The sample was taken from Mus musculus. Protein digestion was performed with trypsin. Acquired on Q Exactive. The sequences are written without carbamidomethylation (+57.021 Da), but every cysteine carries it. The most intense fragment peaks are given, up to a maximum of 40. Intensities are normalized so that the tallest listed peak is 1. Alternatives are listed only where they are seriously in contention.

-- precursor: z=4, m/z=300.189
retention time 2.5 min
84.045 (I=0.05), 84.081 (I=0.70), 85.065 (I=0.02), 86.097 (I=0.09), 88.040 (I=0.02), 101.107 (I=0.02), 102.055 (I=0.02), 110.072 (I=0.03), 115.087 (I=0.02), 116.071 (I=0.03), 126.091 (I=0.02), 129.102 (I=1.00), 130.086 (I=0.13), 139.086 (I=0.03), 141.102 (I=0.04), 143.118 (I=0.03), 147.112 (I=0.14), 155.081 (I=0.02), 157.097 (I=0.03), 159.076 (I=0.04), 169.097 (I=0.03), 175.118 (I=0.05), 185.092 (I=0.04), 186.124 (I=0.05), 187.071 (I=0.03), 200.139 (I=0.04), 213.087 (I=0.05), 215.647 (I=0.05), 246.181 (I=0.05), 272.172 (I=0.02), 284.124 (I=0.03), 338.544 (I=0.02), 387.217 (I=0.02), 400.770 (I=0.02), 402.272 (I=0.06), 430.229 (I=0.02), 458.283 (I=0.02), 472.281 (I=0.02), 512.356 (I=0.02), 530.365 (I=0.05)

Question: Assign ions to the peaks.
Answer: 84.081 -> immonium K-17, 88.040 -> immonium D, 101.107 -> immonium K, 129.102 -> y1-18, 130.086 -> y1-17, 147.112 -> y1, 169.097 -> b2-17, 186.124 -> b2, 246.181 -> y2, 400.770 -> y8^2, 402.272 -> y4, 458.283 -> y9^2, 530.365 -> y5

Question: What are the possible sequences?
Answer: GKPDAAKKGVVK
Conf.: 0.99

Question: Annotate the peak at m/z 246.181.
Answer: m/z 246.181 corresponds to y2, i.e. the last 2 residues (VK), charge 1+.